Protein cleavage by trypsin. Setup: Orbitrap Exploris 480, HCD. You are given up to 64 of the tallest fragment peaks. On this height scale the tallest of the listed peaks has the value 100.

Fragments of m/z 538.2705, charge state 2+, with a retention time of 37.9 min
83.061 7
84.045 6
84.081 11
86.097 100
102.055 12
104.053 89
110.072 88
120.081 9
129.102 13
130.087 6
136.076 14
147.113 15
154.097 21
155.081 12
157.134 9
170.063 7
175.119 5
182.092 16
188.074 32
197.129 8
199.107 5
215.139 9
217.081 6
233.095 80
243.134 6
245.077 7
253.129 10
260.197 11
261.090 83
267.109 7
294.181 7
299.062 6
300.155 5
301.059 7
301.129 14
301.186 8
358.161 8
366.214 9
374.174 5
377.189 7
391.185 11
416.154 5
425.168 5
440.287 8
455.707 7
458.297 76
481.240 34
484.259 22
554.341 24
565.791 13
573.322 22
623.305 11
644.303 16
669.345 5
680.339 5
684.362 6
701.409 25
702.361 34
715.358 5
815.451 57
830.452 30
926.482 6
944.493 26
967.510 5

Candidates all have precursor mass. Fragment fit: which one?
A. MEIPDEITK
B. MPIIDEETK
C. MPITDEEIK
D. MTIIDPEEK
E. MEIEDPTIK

It's E: MEIEDPTIK. Matches among the b and y ions: 6 for A, 2 for B, 3 for C, 3 for D and 9 for E.

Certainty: near certain
Ions assigned:
| m/z | ion |
|---|---|
| 147.113 | y1+ +K |
| 260.197 | y2+ +I |
| 458.297 | y4+ +PT |
| 573.322 | y5+ +D |
| 702.361 | y6+ +E |
| 815.451 | y7+ +I |
| 944.493 | y8+ +E |
| 261.090 | b2+ +ME |
| 374.174 | b3+ +I |
| 129.102 | y1-H2O+ |
| 130.087 | y1-NH3+ |
| 440.287 | y4-H2O+ |
| 684.362 | y6-H2O+ |
| 926.482 | y8-H2O+ |
| 233.095 | a2+ |
| 197.129 | internal-TI-H2O |
| 199.107 | internal-PT |
| 215.139 | internal-TI |
| 217.081 | internal-ED-CO |
| 243.134 | internal-EI |
| 245.077 | internal-ED |
| 358.161 | internal-IED |
| 84.045 | imm(E-H2O) |
| 84.081 | imm(K-NH3) |
| 86.097 | imm(L/I) |
| 102.055 | imm(E) |
| 104.053 | imm(M) |